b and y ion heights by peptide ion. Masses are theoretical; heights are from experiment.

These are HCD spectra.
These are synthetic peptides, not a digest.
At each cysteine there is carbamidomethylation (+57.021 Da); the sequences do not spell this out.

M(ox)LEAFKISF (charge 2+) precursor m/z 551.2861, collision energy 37
<pre>
166.086, 999 (y1)
253.118, 979 (y2)
261.127, 819 (b2)
356.705, 20 (y6++)
366.202, 70 (y3)
390.169, 619 (b3)
461.206, 240 (b4)
494.297, 410 (y4)
608.275, 90 (b5)
641.366, 140 (y5)
712.403, 250 (y6)
736.370, 20 (b6)
841.445, 90 (y7)
849.454, 40 (b7)
954.529, 20 (y8)
</pre>

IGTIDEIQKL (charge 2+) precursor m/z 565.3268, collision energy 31
<pre>
132.102, 320 (y1)
171.113, 330 (b2)
260.197, 529 (y2)
272.160, 320 (b3)
388.255, 210 (y3)
499.779, 280 (b9++)
500.271, 160 (b5)
501.340, 130 (y4)
629.314, 160 (b6)
630.382, 130 (y5)
745.409, 959 (y6)
858.493, 460 (y7)
959.541, 280 (y8)
998.552, 320 (b9)
1016.562, 999 (y9)
</pre>

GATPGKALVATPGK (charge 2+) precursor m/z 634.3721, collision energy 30
<pre>
129.066, 30 (b2)
147.113, 160 (y1)
204.134, 90 (y2)
230.114, 160 (b3)
301.187, 789 (y3)
402.235, 130 (y4)
442.782, 20 (y9++)
473.272, 60 (y5)
519.819, 999 (y11++)
570.343, 220 (y12++)
572.340, 60 (y6)
583.320, 30 (b7)
685.424, 60 (y7)
696.404, 20 (b8)
756.461, 170 (y8)
795.472, 20 (b9)
866.509, 70 (b10)
884.556, 20 (y9)
941.578, 70 (y10)
967.557, 210 (b11)
1038.631, 380 (y11)
</pre>

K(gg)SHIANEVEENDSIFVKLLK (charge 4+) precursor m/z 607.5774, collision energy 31
<pre>
147.113, 210 (y1)
234.122, 20 (b3++)
260.197, 130 (y2)
290.664, 50 (b4++)
300.726, 10 (y5++)
326.182, 120 (b5++)
330.177, 20 (b2)
373.281, 160 (y3)
374.260, 140 (y6++)
383.204, 180 (b6++)
430.802, 60 (y7++)
447.725, 719 (b7++)
467.236, 200 (b3)
474.318, 130 (y8++)
494.227, 10 (b12+++)
497.259, 180 (b8++)
501.376, 210 (y4)
511.956, 30 (y13+++)
531.832, 80 (y9++)
561.781, 130 (b9++)
580.320, 150 (b4)
588.853, 250 (y10++)
600.444, 180 (y5)
626.302, 80 (b10++)
651.357, 150 (b5)
653.374, 380 (y11++)
683.323, 20 (b11++)
700.044, 20 (y18+++)
717.896, 999 (y12++)
729.055, 20 (y19+++)
740.837, 50 (b12++)
747.513, 589 (y6)
765.400, 140 (b6)
767.430, 310 (y13++)
784.353, 60 (b13++)
831.951, 60 (y14++)
860.597, 150 (y7)
888.973, 80 (y15++)
894.443, 430 (b7)
924.491, 40 (y16++)
947.629, 140 (y8)
993.511, 90 (b8)
1062.656, 70 (y9)
1122.554, 30 (b9)
1176.699, 70 (y10)
1305.741, 30 (y11)
1434.784, 20 (y12)
</pre>

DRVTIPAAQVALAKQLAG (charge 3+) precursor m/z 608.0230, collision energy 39
<pre>
147.076, 200 (y2)
272.135, 30 (b2)
293.171, 20 (b5++)
341.698, 260 (b6++)
371.204, 20 (b3)
377.216, 180 (b7++)
388.219, 60 (y4)
412.735, 260 (b8++)
472.251, 130 (b4)
476.764, 110 (b9++)
516.314, 160 (y5)
526.298, 200 (b10++)
561.817, 60 (b11++)
585.336, 999 (b5)
587.351, 170 (y6)
700.435, 100 (y7)
726.433, 110 (y15++)
753.425, 849 (b7)
771.472, 120 (y8)
781.954, 170 (b15++)
824.462, 569 (b8)
838.496, 30 (b16++)
870.541, 30 (y9)
952.521, 679 (b9)
1051.589, 50 (b10)
1122.627, 90 (b11)
1235.711, 40 (b12)
1306.748, 70 (b13)
</pre>

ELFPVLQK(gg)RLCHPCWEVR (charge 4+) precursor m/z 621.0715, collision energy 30
<pre>
175.119, 30 (y1)
243.134, 130 (b2)
274.187, 100 (y2)
390.202, 20 (b3)
423.700, 200 (y6++)
589.309, 40 (y4)
594.959, 30 (y12+++)
632.654, 170 (y13+++)
665.677, 130 (y14+++)
698.028, 999 (y15+++)
706.837, 20 (y10++)
747.051, 290 (y16+++)
749.340, 30 (y5)
827.906, 30 (y11++)
846.393, 100 (y6)
891.936, 50 (y12++)
948.478, 150 (y13++)
998.012, 30 (y14++)
1046.538, 20 (y15++)
</pre>

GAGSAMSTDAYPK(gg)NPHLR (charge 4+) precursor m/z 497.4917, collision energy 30
<pre>
129.066, 120 (b2)
175.119, 50 (y1)
186.087, 30 (b3)
273.119, 20 (b4)
288.203, 20 (y2)
325.854, 70 (y7+++)
344.156, 20 (b5)
425.262, 20 (y3)
439.751, 20 (y6++)
475.197, 10 (b6)
488.278, 999 (y7++)
522.315, 150 (y4)
548.603, 10 (y13+++)
569.809, 170 (y8++)
605.328, 60 (y9++)
636.358, 100 (y5)
662.841, 70 (y10++)
713.365, 50 (y11++)
756.881, 110 (y12++)
778.304, 20 (b9)
822.402, 30 (y13++)
849.341, 10 (b10)
878.495, 30 (y6)
975.548, 260 (y7)
1138.612, 20 (y8)
</pre>

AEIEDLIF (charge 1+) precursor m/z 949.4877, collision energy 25
<pre>
201.087, 60 (b2)
279.170, 30 (y2)
314.171, 90 (b3)
443.214, 70 (b4)
558.241, 500 (b5)
671.325, 999 (b6)
784.409, 340 (b7)
</pre>

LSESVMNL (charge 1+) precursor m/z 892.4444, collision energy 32
<pre>
201.123, 999 (b2)
246.145, 816 (y2)
330.166, 367 (b3)
377.185, 571 (y3)
417.198, 918 (b4)
516.266, 367 (b5)
647.307, 143 (b6)
761.350, 122 (b7)
779.360, 122 (y7)
</pre>

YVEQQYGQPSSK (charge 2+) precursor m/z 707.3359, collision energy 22
<pre>
147.113, 28 (y1)
234.145, 83 (y2)
263.139, 389 (b2)
321.177, 28 (y3)
392.182, 166 (b3)
418.230, 999 (y4)
511.749, 55 (y9++)
520.240, 111 (b4)
546.288, 55 (y5)
576.270, 305 (y10++)
603.310, 333 (y6)
625.804, 55 (y11++)
648.299, 166 (b5)
766.373, 333 (y7)
811.362, 111 (b6)
868.384, 28 (b7)
894.432, 166 (y8)
996.442, 222 (b8)
1022.490, 139 (y9)
1151.533, 278 (y10)
</pre>

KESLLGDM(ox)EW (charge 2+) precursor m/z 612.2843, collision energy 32
<pre>
205.097, 999 (y1)
258.145, 200 (b2)
334.140, 90 (y2)
345.177, 140 (b3)
372.200, 80 (b7++)
458.261, 320 (b4)
481.175, 150 (y3)
571.345, 629 (b5)
596.202, 50 (y4)
628.366, 140 (b6)
653.224, 70 (y5)
743.393, 569 (b7)
766.308, 120 (y6)
890.429, 380 (b8)
1019.471, 759 (b9)
</pre>